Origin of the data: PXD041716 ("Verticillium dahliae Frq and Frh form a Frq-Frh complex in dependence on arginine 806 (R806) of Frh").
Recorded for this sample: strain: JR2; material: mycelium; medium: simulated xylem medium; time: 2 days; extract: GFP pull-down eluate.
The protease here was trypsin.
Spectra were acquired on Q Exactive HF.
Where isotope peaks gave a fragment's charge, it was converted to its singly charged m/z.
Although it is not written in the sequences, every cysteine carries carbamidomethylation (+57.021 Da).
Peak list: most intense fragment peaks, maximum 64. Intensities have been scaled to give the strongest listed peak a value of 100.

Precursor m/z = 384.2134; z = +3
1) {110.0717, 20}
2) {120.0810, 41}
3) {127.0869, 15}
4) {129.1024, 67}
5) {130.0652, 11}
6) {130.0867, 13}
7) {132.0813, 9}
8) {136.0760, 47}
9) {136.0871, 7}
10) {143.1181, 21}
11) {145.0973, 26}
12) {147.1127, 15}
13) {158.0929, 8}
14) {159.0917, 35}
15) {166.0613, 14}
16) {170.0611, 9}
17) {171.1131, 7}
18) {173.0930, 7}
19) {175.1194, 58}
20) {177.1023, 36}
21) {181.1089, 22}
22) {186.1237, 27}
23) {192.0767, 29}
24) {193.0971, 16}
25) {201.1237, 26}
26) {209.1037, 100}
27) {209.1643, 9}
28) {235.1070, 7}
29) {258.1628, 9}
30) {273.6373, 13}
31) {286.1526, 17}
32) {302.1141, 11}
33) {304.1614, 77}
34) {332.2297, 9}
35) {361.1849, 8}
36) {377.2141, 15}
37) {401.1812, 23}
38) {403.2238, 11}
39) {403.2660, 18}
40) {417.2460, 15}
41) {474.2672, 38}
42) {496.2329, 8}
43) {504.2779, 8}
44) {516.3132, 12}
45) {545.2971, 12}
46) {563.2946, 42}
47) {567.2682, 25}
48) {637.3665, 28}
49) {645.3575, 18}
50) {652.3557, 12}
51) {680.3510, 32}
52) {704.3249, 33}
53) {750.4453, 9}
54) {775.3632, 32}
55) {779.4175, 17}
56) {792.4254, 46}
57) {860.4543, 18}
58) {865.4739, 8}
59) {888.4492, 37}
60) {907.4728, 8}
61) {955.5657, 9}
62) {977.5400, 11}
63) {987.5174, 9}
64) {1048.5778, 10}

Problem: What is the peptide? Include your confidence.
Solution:
1. VWDLYAAGKK, 99%

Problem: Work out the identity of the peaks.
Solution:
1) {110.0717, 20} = n/a
2) {120.0810, 41} = n/a
3) {127.0869, 15} = n/a
4) {129.1024, 67} = y1-H2O
5) {130.0652, 11} = n/a
6) {130.0867, 13} = y1-NH3
7) {132.0813, 9} = n/a
8) {136.0760, 47} = immonium Y
9) {136.0871, 7} = n/a
10) {143.1181, 21} = n/a
11) {145.0973, 26} = n/a
12) {147.1127, 15} = y1
13) {158.0929, 8} = n/a
14) {159.0917, 35} = immonium W
15) {166.0613, 14} = n/a
16) {170.0611, 9} = n/a
17) {171.1131, 7} = n/a
18) {173.0930, 7} = n/a
19) {175.1194, 58} = n/a
20) {177.1023, 36} = n/a
21) {181.1089, 22} = n/a
22) {186.1237, 27} = n/a
23) {192.0767, 29} = n/a
24) {193.0971, 16} = n/a
25) {201.1237, 26} = n/a
26) {209.1037, 100} = n/a
27) {209.1643, 9} = n/a
28) {235.1070, 7} = n/a
29) {258.1628, 9} = a2
30) {273.6373, 13} = n/a
31) {286.1526, 17} = b2
32) {302.1141, 11} = n/a
33) {304.1614, 77} = n/a
34) {332.2297, 9} = y3
35) {361.1849, 8} = n/a
36) {377.2141, 15} = n/a
37) {401.1812, 23} = b3
38) {403.2238, 11} = n/a
39) {403.2660, 18} = y4
40) {417.2460, 15} = n/a
41) {474.2672, 38} = n/a
42) {496.2329, 8} = n/a
43) {504.2779, 8} = n/a
44) {516.3132, 12} = n/a
45) {545.2971, 12} = n/a
46) {563.2946, 42} = n/a
47) {567.2682, 25} = n/a
48) {637.3665, 28} = y6
49) {645.3575, 18} = n/a
50) {652.3557, 12} = n/a
51) {680.3510, 32} = n/a
52) {704.3249, 33} = n/a
53) {750.4453, 9} = y7
54) {775.3632, 32} = n/a
55) {779.4175, 17} = n/a
56) {792.4254, 46} = n/a
57) {860.4543, 18} = n/a
58) {865.4739, 8} = y8
59) {888.4492, 37} = n/a
60) {907.4728, 8} = n/a
61) {955.5657, 9} = n/a
62) {977.5400, 11} = n/a
63) {987.5174, 9} = n/a
64) {1048.5778, 10} = n/a